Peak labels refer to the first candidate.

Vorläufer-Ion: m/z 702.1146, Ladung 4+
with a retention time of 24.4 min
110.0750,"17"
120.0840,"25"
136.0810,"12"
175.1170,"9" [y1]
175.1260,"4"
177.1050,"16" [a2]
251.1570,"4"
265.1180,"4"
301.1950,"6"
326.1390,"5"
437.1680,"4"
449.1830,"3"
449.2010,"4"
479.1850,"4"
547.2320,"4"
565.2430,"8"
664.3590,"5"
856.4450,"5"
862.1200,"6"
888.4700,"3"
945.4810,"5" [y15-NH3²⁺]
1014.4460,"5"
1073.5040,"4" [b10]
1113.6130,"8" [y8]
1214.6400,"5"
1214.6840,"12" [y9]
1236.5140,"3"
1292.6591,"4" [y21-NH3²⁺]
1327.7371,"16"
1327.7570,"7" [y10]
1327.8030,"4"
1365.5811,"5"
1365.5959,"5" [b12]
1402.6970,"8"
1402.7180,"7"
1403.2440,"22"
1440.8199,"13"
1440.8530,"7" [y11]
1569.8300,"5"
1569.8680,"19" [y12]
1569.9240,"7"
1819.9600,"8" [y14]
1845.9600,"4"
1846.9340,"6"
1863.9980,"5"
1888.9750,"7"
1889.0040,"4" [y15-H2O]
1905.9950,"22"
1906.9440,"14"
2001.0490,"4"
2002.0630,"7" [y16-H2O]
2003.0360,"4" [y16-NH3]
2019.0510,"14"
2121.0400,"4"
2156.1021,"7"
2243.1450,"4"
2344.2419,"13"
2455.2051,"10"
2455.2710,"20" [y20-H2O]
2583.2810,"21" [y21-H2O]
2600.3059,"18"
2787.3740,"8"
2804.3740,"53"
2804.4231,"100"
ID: GFQQTSHLSSYEIITPWRLTRER
P(correct): 0.90
PTMs: none; Error: -2.3 ppm; Cleavages seen: 8 of 22; Protein: Disintegrin and metalloproteinase domain-containing protein 9 (ADAM9, Q13443); Residues the ladder does not order: G1-S9, P16-E22

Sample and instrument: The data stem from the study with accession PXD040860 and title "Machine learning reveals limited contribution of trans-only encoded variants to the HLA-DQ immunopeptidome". Taxonomy: Homo sapiens. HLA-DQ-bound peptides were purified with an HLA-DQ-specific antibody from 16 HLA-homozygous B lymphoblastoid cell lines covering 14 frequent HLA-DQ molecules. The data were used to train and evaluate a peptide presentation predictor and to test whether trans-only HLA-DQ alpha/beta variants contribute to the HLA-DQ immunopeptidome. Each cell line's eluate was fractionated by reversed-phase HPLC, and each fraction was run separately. Conditions of this sample: run type: fraction series; strain: IHW09084; material: HLA-homozygous B lymphoblastoid cells; medium: RPMI with 15% fetal bovine serum and sodium pyruvate; extract: HLA-DQ-bound peptides (SPVL3 antibody affinity eluate); fraction: RP-HPLC fraction 23. The samples were not digested with a protease. Instrument of acquisition: TripleTOF 5600.